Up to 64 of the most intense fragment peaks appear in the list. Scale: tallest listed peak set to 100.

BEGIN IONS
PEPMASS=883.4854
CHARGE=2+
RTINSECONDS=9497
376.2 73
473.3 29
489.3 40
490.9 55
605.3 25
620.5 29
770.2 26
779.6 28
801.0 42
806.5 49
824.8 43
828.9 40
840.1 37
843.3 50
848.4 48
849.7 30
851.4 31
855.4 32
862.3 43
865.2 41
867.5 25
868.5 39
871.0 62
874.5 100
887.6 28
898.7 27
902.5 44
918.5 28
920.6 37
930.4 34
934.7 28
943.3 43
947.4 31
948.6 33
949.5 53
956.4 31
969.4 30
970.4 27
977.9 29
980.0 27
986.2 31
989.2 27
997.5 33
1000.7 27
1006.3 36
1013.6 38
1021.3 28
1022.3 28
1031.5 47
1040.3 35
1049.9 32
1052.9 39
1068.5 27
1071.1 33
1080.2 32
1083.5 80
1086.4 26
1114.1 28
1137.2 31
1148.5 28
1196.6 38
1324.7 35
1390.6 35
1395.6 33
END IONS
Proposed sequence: WAIAQLNYADMLK(tmt)
Match confidence: very likely, 90%
Other candidates: none found
Modified residues: a TMT 6/10/11-plex tag on K13
Calculated mass: 1764.9436 Da
Precursor error: +7.2 ppm
Bond coverage: 10 of 12
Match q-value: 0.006
Organism: Homo sapiens
Annotated peaks:
376.2,y_1
489.3,y_2
620.5,y_3
806.5,y_5
969.4,y_6
1083.5,y_7
1196.6,y_8
1324.7,y_9
1395.6,y_10
1031.5,b_9
1390.6,b_12
874.5,prec-H2O^2

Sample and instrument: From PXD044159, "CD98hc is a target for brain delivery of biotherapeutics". The sample was obtained from Homo sapiens. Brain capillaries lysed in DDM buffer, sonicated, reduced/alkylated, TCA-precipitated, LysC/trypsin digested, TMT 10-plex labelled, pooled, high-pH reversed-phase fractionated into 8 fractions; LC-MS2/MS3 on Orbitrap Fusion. Peptides were generated by digestion with trypsin. Acquired on Orbitrap Fusion with CID. MS2 resolution: low (0.5 m/z tolerance).